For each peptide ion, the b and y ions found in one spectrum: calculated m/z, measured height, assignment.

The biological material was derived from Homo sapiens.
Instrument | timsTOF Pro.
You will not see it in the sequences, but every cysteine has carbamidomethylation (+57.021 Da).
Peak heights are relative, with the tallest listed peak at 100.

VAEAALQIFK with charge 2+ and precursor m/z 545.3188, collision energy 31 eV
407.265	100	y(3)
442.230	59	b(5)
535.324	66	y(4)
648.408	46	y(5)
719.445	77	y(6)
790.482	87	y(7)
796.456	58	b(8)
919.525	48	y(8)
943.525	46	b(9)
990.562	88	y(9)

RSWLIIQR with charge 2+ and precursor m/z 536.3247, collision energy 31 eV
303.178	74	y(2)
416.262	100	y(3)
430.220	43	b(3)
529.346	60	y(4)
543.304	94	b(4)
642.430	77	y(5)
656.388	67	b(5)
769.472	87	b(6)
828.509	72	y(6)
897.531	32	b(7)
915.541	54	y(7)

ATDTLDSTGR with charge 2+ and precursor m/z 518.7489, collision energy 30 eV
333.188	42	y(3)
389.167	26	b(4)
420.220	61	y(4)
535.247	100	y(5)
648.331	25	y(6)
749.379	42	y(7)
864.406	72	y(8)

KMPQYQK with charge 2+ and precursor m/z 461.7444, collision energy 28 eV
438.235	49	y(3)
566.293	87	y(4)
648.317	54	b(5)
663.346	100	y(5)
794.387	47	y(6)

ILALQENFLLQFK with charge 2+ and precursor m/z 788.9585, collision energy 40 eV
227.175	31	b(2)
294.181	52	y(2)
298.213	41	b(3)
422.240	42	y(3)
535.324	100	y(4)
648.408	52	y(5)
668.398	51	b(6)
782.441	49	b(7)
795.476	68	y(6)
909.519	49	y(7)
1038.562	48	y(8)
1042.593	46	b(9)
1166.620	35	y(9)
1279.704	47	y(10)
1350.742	62	y(11)

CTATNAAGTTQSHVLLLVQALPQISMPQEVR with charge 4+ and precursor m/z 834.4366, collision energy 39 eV
403.230	90	y(3)
592.808	63	y(10)^2+
628.341	100	y(5)
649.350	79	y(11)^2+
813.899	63	b(16)^2+
846.414	54	y(7)
919.975	65	b(18)^2+
959.498	44	y(8)
1124.591	51	b(22)^2+
1184.609	31	y(10)

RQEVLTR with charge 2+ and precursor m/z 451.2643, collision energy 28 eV
389.251	47	y(3)
414.210	56	b(3)
488.319	31	y(4)
513.278	29	b(4)
617.362	82	y(5)
626.362	100	b(5)
727.410	36	b(6)
745.420	70	y(6)

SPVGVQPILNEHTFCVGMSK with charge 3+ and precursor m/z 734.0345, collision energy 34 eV
234.145	63	y(2)
284.160	64	b(3)
341.182	65	b(4)
440.250	100	b(5)
521.275	64	y(5)
533.744	70	y(9)^2+
568.309	53	b(6)
655.287	59	y(11)^2+
681.306	53	y(6)
686.865	66	b(13)^2+
711.829	71	y(12)^2+
816.897	50	y(14)^2+
828.374	58	y(7)
880.927	53	y(15)^2+
930.461	24	y(16)^2+
958.971	74	y(17)^2+
1008.506	52	y(18)^2+
1195.523	37	y(10)